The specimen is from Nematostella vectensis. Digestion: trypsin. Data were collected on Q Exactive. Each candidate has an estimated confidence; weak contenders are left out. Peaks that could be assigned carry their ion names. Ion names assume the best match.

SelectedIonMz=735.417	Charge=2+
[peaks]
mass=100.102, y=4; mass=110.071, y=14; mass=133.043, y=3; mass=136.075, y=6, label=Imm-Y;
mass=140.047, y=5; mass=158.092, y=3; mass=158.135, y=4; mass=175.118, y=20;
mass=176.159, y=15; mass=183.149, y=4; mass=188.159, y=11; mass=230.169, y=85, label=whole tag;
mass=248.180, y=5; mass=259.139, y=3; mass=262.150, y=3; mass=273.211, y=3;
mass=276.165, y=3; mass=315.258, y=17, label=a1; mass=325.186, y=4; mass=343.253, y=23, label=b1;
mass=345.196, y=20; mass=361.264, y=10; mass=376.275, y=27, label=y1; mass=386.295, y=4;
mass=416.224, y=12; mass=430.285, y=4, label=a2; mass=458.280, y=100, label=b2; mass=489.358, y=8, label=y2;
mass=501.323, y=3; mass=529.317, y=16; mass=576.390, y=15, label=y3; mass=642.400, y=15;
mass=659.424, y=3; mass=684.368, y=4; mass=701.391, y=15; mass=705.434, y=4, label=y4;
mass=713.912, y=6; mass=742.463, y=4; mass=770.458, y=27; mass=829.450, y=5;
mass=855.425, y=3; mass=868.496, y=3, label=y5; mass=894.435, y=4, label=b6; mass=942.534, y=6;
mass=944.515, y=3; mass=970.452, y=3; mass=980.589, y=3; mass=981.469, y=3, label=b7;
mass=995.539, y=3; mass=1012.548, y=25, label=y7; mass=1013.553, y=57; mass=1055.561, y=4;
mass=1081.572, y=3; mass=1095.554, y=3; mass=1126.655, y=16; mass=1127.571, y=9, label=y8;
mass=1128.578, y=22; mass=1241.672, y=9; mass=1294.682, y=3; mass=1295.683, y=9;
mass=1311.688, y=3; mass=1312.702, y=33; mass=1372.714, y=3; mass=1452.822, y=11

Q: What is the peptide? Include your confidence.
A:
#1 [TMT6plex]-LN[Deamidated]GSYESLK[TMT6plex] (confident)

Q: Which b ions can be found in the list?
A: b1, b2, b6 and b7.